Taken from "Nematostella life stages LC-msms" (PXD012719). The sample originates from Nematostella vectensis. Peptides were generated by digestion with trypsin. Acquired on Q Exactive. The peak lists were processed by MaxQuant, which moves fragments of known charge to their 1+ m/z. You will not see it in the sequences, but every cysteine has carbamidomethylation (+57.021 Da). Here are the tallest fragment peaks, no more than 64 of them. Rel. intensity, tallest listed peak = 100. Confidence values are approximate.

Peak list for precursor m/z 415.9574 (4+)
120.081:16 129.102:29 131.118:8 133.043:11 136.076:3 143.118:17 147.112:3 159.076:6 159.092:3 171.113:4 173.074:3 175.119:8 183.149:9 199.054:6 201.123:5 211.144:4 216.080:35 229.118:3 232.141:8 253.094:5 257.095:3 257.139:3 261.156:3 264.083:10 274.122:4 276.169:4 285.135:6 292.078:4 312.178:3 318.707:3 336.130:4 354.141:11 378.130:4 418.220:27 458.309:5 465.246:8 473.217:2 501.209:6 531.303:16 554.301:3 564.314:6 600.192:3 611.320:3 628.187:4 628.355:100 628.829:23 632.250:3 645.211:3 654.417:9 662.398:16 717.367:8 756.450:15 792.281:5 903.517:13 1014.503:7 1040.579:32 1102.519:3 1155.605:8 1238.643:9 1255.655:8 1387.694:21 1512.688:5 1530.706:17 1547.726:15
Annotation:
- 175.119: y1 +R
- 232.141: y2 +G
- 418.220: y3 +W
- 531.303: y4 +L
- 628.355: y5 +P
- 756.450: y6 +K
- 903.517: y7 +F
- 1040.579: y8 +H
- 1155.605: y9 +D
- 628.829: y10++ +T
- 1387.694: y11 +M
- 1547.726: y12 +C
- 274.122: b2 +IC
- 1238.643: y10-H2O
- 1530.706: y12-NH3
- 183.149: int(PL-CO)
- 211.144: int(PL)
- 253.094: int(DH)
- 257.139: int(HF-CO)
- 264.083: int(CM-CO)
- 276.169: int(FK)
- 285.135: int(HF)
- 292.078: int(CM)
- 336.130: int(TDH-H2O)
- 354.141: int(TDH)
- 501.209: int(TDHF)
- 120.081: immonium F
- 133.043: immonium C(cam)
- 159.092: immonium W
Leading candidate: ICMTDHFKPLWGR (secure, 99%)
Elemental formula: C75H113N21O18S2 | Monoisotopic mass: 1659.8014 Da | Error: -0.5 ppm | Intensity explained: 63% | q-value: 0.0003 | Species: Nematostella vectensis | Stretches of unproven order: none